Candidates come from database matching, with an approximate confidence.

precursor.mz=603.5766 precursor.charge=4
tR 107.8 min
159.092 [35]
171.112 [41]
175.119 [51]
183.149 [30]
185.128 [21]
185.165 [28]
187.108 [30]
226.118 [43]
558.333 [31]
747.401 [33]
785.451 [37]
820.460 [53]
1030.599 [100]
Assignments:
m/z 175.119: y1 +R
m/z 558.333: y5
m/z 820.460: y7 +YV
m/z 1030.599: y9 +PL
m/z 171.112: b2 +AV
m/z 185.128: internal LA
m/z 187.108: internal VS
ID: AVSEM[Oxidation]NGHILANKPLYVALAQR (toss-up, 60%); or another sequence or form (toss-up, 40%)
Neutral mass: 2410.277 Da

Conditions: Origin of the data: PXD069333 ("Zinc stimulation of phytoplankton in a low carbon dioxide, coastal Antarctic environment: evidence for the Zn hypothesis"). Recorded for this sample: organism: marine phytoplankton community (marine metagenome); material: seawater particulate biomass on GFF filter; setting: coastal Antarctic surface ocean, shipboard incubation. The sample was digested using trypsin. Instrument = Orbitrap Fusion.